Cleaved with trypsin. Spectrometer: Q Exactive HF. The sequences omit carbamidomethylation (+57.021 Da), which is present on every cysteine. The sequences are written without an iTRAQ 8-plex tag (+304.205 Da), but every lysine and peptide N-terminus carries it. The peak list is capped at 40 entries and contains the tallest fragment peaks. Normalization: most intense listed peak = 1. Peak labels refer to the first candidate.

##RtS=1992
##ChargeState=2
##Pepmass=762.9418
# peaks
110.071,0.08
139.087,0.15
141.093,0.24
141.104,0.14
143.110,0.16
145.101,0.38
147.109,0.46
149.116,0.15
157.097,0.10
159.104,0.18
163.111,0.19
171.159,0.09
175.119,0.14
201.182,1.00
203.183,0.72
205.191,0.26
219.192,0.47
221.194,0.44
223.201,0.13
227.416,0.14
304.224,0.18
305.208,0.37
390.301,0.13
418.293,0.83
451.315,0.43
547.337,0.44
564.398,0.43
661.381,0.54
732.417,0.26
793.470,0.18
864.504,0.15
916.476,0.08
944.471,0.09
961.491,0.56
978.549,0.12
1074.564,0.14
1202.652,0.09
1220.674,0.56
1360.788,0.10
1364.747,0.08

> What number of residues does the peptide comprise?
9 residues long.

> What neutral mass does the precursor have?
Evaluating 2 × (m/z − 1.00728) gives 1523.869 Da.

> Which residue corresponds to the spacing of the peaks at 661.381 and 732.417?
The gap amounts to 71.036; the matching residue is alanine (A) at residue mass 71.037.

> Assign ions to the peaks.
y1 +K 451.315
y2 +L 564.398
y5 +GGD 793.470
y6 +A 864.504
y7 +N 978.549
b1 +L 418.293
b2 +E 547.337
b3 +N 661.381
b4 +A 732.417
b7 +GGD 961.491
b8 +L 1074.564
b7-17 944.471
a1 390.301

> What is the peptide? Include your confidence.
LENAGGDLK
Assignment confidence: 99%
Next best: nothing close

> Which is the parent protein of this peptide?
GMP synthase (glutamine-hydrolyzing) (A0A8C2NHZ3), residues 34 to 42; it is shared, with other genes numbering 4.